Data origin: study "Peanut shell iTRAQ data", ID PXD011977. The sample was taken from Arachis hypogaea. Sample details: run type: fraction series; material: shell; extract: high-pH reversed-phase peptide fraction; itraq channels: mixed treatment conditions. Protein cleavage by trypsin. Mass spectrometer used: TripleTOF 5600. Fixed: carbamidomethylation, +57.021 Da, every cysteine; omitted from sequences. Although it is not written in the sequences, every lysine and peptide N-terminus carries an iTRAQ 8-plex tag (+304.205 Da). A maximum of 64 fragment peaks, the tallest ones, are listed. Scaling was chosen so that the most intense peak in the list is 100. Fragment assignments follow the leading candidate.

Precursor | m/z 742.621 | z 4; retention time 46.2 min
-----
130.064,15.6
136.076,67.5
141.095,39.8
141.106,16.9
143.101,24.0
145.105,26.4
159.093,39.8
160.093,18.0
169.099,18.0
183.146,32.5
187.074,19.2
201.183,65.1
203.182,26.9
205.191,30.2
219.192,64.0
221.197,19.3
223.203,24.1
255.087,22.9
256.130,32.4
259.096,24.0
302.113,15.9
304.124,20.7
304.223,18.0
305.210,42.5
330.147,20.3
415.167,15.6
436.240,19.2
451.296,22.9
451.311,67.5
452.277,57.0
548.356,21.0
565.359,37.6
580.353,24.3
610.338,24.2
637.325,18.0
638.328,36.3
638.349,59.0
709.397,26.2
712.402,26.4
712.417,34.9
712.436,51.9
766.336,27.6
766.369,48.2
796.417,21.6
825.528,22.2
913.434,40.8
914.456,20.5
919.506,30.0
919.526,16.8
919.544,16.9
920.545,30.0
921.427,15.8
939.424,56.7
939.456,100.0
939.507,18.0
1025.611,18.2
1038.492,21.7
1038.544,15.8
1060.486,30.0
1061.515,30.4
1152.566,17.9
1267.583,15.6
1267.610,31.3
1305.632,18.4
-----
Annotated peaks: 451.311 [y1], 565.359 [y2], 712.436 [y3], 825.528 [y4], 1025.611 [y6], 452.277 [b1], 638.349 [b3], 939.456 [b5], 1152.566 [b7], 1267.583 [b8], 921.427 [b5-H2O], 610.338 [a3], 256.130 [PAS internal], 136.076 [immonium Y], 159.093 [immonium W], 305.210 [intact tag]
Assignment: FGEWDVNDPASAEGYTVIFNK
Probability: 99%
Alternative assignments: -
PTMs: only the fixed ones
Calculated mass: 2966.4912 Da
Matched intensity: 34%
Bonds covered: 10 of 20
Further peaks fit a co-eluting peptide: MSNEFFMLPLEEK (3+, m/z 741.72): 637.325 [b3], 709.397 [y3], 766.369 [b4], 913.434 [b5], 919.544 [y5]